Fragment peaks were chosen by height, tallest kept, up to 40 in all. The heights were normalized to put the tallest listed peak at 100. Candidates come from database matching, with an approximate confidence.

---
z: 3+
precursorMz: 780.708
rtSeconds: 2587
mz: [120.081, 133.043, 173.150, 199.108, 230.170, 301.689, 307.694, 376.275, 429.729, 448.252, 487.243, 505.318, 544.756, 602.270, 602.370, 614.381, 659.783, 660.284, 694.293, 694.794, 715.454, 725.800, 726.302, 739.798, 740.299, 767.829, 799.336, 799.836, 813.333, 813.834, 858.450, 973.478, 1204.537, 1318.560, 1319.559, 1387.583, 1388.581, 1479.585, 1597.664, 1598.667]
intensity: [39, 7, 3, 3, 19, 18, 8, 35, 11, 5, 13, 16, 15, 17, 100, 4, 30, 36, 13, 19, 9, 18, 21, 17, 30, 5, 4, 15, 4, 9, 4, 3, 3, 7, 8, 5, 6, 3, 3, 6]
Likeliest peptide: (+229.16)-LRDEDDDDDC(+57.02)FIPEK(+229.16) - 99%
Formula: C93[13C]8H156N22[15N]2O37S; Monoisotopic mass: 2339.0993 Da; Share of listed intensity explained: 76%; Bonds covered: 11 of 14; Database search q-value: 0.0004; Precursor neutral mass: 2339.102 Da
Assignments: imm(F) (120.081), imm(C(cam)) (133.043), whole tag (230.170), y3^2 (301.689), b3^2 (307.694), y1 (376.275), b5^2 (429.729), b6^2 (487.243), y2 (505.318), b7^2 (544.756), b8^2 (602.270), y3 (602.370), b3 (614.381), b9^2 (659.783), b9^2 M+1 (660.284), y4 (715.454), b10^2 (739.798), b10^2 M+1 (740.299), b11^2 (813.333), b5 (858.450), b6 (973.478), b9 (1318.560), b9 M+1 (1319.559)

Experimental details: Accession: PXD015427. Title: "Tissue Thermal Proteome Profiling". Biological source: Rattus norvegicus. Thermal proteome profiling is applied to tissues from animals dosed with the histone deacetylase inhibitor panobinostat, and to whole blood, to map proteome-wide thermal stability and organ-specific target and off-target engagement. Samples heated across a temperature range are multiplexed with TMT10 labels, so each run holds several temperature points. The digest was prepared with trypsin. Mass spectrometer: Q Exactive. Fragmentation method: HCD.